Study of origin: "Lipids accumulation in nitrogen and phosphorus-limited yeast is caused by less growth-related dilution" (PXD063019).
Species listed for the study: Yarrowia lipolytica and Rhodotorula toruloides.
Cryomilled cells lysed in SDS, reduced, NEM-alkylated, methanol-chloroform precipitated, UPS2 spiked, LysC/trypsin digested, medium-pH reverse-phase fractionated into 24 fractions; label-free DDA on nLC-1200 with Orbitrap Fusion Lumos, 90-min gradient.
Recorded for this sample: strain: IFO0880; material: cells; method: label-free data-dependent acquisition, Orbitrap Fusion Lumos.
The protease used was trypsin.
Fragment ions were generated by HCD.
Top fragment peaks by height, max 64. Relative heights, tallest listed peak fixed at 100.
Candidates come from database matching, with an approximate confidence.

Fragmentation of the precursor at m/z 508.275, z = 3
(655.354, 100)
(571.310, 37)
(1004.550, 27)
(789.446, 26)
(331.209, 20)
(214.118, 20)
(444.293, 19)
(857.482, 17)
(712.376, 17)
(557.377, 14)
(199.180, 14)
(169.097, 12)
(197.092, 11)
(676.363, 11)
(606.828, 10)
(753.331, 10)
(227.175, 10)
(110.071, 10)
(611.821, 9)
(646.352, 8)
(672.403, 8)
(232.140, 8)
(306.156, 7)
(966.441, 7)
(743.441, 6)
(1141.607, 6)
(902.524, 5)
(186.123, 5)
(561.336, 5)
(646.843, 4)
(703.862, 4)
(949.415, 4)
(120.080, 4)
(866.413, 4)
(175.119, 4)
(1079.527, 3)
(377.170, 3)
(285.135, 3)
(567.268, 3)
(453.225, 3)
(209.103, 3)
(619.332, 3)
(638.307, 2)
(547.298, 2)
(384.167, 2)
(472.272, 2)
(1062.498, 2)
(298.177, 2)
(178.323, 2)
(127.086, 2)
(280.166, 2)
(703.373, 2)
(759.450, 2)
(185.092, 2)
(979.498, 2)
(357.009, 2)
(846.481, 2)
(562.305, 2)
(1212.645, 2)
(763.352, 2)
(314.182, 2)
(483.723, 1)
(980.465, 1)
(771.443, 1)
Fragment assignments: y1 +R at 175.119; y2 +G at 232.140; y3 +V at 331.209; y4 +L at 444.293; y5 +L at 557.377; y6 +D at 672.403; y7 +A at 743.441; y8 +N at 857.482; y9 +F at 1004.550; y10 +H at 1141.607; y10(2+) at 571.310; y11 +A at 1212.645; y11(2+) at 606.828; y12(2+) +P at 655.354; y13(2+) +N at 712.376; b2 +VN at 214.118; b9 at 966.441; b9(2+) at 483.723; b10 +L at 1079.527; y3-NH3 at 314.182; y10-H2O(2+) at 562.305; y12-NH3(2+) at 646.843; y13-H2O(2+) at 703.373; y13-NH3(2+) at 703.862; b2-NH3 at 197.092; b7-NH3 at 763.352; b9-NH3 at 949.415; b10-NH3 at 1062.498; a2 at 186.123; internal PA at 169.097; internal LL-CO at 199.180; internal AH at 209.103; internal LL at 227.175; internal HF at 285.135; internal PAH at 306.156; internal PAHF at 453.225; internal PAHFN at 567.268; internal PAHFNA at 638.307; imm(H) at 110.071; imm(F) at 120.080
Interpretation: VNPAHFNADLLVGR (very high)
PTMs: none
Elemental formula: C68H107N21O19
Calculated monoisotopic mass: 1521.8052 Da
Cleavages seen: 13 of 13
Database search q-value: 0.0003
Measured neutral mass: 1521.803 Da
Residues the ladder does not order: none